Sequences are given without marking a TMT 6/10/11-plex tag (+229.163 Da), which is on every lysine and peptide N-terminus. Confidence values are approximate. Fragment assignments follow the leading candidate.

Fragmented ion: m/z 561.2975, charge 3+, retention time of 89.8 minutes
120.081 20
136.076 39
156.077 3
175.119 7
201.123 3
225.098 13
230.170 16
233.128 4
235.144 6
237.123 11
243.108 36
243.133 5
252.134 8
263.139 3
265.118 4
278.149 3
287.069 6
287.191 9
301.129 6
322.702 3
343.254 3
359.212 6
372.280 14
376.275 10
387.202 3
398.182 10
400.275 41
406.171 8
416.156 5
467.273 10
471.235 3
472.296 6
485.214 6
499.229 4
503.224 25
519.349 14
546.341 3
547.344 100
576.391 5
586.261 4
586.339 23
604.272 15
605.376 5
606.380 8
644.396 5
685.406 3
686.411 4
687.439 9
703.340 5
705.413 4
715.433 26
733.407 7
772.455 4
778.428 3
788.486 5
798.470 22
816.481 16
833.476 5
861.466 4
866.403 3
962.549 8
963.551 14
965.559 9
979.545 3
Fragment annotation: b3 at 547.344 | b2 at 400.275 | Y immonium at 136.076 | y2 at 243.108 | b5 at 715.433 | y4 at 503.224 | b6-H2O at 798.470 | F immonium at 120.081 | cleaved tag at 230.170 | b6 at 816.481 | y5 at 604.272 | a2 at 372.280 | a3 at 519.349 | y2-H2O at 225.098 | internal TY-CO at 237.123 | internal PYH at 398.182 | a5 at 687.439 | b1 at 287.191 | y3 at 406.171 | y4-H2O at 485.214 | internal YH at 301.129 | internal YV-CO at 235.144 | a6 at 788.486 | y6 at 703.340 | b4 at 644.396 | internal TY at 265.118 | y5-H2O at 586.261 | internal TPYH at 499.229 | b7 at 979.545 | y7 at 866.403 | internal VT at 201.123 | internal YV at 263.139
Top hit: GIFPATYVTPYHS, probability 99%
Mods: only the fixed ones
Precursor error: -0.5 ppm
Residues whose order the peaks leave open: H12-S13

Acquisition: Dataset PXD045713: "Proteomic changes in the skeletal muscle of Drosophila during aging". The specimen is from Drosophila melanogaster. Conditions of this sample: run type: fraction series; strain: w1118; material: thorax (skeletal muscle), male; mixed conditions: age 1 week and 8 weeks; fraction: 9. For digestion, trypsin was used. MS instrument: Orbitrap Fusion | fragmentation: HCD.